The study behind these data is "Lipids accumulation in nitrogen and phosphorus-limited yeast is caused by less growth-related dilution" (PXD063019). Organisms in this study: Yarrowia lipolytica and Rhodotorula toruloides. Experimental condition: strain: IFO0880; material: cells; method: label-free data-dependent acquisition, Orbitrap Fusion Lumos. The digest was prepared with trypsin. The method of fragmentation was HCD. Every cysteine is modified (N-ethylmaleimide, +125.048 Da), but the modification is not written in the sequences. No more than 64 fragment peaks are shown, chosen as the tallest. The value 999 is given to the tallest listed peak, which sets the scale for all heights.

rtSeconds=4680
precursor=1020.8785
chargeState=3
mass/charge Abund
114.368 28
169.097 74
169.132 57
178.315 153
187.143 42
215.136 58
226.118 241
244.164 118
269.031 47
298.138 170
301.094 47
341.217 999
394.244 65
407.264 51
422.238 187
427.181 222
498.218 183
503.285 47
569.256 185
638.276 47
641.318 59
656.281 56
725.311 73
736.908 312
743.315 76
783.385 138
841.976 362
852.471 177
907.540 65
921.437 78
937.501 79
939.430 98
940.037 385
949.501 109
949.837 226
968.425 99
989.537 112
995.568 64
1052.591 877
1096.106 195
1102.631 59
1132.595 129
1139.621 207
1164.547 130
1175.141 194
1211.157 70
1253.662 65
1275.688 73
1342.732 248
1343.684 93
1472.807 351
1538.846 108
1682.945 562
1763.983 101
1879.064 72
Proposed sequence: LTPAEEAASSPQPVPLPSSVLHPDSLVPPK, 90%
Modified residues: none
Chemical formula: C138H222N34O44
Monoisotopic mass: 3059.6179 Da
Precursor error: -1.4 ppm
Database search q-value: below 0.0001
Organism: Rhodotorula toruloides
Annotated peaks:
- internal PA, 169.097
- a2, 187.143
- b2, 215.136
- internal PQ, 226.118
- y2, 244.164
- internal PAE, 298.138
- y3, 341.217
- internal PVPL, 407.264
- internal PQPV, 422.238
- internal PAEE, 427.181
- internal PAEEA, 498.218
- internal PAEEAA, 569.256
- b6, 641.318
- y14^2+, 736.908
- b8, 783.385
- y16^2+, 841.976
- y18^2+, 940.037
- y28^3+, 949.501
- y28^3+ M+1, 949.837
- y9, 989.537
- y20^2+, 1052.591
- y21^2+, 1096.106
- y10, 1102.631
- y22^2+, 1139.621
- b12-H2O, 1164.547
- y23^2+, 1175.141
- y14, 1472.807
- y16, 1682.945
- y18, 1879.064